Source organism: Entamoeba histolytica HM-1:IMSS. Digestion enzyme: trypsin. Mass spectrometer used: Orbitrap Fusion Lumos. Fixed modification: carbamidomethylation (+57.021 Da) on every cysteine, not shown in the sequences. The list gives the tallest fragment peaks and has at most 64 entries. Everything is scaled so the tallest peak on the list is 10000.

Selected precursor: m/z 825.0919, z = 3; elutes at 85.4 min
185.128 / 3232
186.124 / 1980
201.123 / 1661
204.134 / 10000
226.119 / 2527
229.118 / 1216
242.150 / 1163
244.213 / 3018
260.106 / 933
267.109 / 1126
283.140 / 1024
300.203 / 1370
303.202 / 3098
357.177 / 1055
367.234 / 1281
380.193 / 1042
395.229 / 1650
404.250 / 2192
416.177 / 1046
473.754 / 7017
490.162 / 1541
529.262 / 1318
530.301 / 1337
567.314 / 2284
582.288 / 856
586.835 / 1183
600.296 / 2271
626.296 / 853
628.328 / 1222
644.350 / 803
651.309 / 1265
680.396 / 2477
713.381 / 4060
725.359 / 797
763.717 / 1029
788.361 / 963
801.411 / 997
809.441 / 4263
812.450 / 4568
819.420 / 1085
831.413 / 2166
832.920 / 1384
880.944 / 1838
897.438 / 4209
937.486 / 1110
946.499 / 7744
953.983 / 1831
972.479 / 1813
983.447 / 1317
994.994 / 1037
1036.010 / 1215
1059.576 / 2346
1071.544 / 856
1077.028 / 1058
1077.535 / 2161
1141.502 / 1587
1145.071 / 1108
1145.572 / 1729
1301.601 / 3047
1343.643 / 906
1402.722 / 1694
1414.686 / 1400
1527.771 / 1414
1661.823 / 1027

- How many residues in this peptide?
  The peptide is 22 residues long.

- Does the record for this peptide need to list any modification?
  No, nothing to report.

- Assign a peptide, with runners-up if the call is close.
  ALGDKDIVCVDDLIHEIYTVGK - high

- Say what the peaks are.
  [(185.128, "b2"), (186.124, "y2-H2O"), (201.123, "int. TV"), (204.134, "y2"), (229.118, "int. DI"), (242.150, "b3"), (260.106, "int. VC"), (267.109, "int. HE"), (303.202, "y3"), (357.177, "b4"), (380.193, "int. IHE"), (404.250, "y4"), (416.177, "int. GDKD"), (473.754, "y8²⁺"), (490.162, "int. CVDD"), (530.301, "y9²⁺"), (567.314, "y5"), (582.288, "b6-H2O"), (586.835, "y10²⁺"), (600.296, "b6"), (644.350, "y11²⁺"), (651.309, "b12²⁺"), (680.396, "y6"), (713.381, "b7"), (763.717, "y20³⁺"), (801.411, "y21³⁺"), (809.441, "y7"), (812.450, "b8"), (819.420, "prec-NH3³⁺"), (831.413, "y14²⁺"), (832.920, "b15²⁺"), (880.944, "y15²⁺"), (897.438, "b16²⁺"), (937.486, "y16²⁺"), (946.499, "y8"), (953.983, "b17²⁺"), (972.479, "b9"), (994.994, "y17²⁺"), (1059.576, "y9"), (1071.544, "b10"), (1077.028, "b19-H2O²⁺"), (1077.535, "b19-H2O²⁺ isotope"), (1145.071, "y20²⁺"), (1145.572, "y20²⁺ isotope"), (1301.601, "b12"), (1402.722, "y12"), (1414.686, "b13"), (1527.771, "b14"), (1661.823, "y14")]